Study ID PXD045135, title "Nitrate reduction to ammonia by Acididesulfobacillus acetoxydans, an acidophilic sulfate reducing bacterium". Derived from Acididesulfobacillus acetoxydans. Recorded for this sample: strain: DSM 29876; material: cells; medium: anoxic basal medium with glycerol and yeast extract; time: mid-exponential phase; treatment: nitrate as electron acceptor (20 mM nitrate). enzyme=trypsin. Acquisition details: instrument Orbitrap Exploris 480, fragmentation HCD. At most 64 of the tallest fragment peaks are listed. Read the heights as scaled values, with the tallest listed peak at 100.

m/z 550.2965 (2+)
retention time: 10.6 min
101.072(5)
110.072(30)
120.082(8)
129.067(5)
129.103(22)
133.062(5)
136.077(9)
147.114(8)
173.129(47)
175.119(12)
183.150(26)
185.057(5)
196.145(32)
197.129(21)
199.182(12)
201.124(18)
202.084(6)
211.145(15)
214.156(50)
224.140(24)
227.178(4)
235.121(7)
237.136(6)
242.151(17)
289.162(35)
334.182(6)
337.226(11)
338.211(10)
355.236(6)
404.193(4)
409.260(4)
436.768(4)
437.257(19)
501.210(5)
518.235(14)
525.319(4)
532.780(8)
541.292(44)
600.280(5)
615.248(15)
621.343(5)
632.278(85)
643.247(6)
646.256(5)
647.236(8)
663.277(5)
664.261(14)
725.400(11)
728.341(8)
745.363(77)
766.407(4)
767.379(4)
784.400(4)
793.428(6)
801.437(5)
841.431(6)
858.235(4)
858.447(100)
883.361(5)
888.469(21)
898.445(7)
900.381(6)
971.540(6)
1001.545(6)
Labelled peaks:
y1 175.119
y2 289.162
y3 404.193
y4 518.235
y5 632.278
y6 745.363
y7 858.447
y8 971.540
b2 242.151
b3 355.236
y4-NH3 501.210
y5-NH3 615.248
y6-NH3 728.341
b2-H2O 224.140
b3-H2O 337.226
b3-NH3 338.211
b7-H2O 793.428
a1 101.072
a2 214.156
p-H2O++ 541.292
int(II-CO) 199.182
int(II) 227.178
Assignment: QIIINNDNR (prob. 99%)
PTMs: none
Calculated monoisotopic mass: 1098.5782 Da
Mass error: +0.3 ppm
Explained intensity: 55%
Backbone bonds with an ion: 8 of 8
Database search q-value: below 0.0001
Protein match: Glycosyl transferase, family 1 (DEACI_0195, A0A8S0W677)
Residues: 121-129
Neutral mass: 1098.578 Da
Stretches of unproven order: none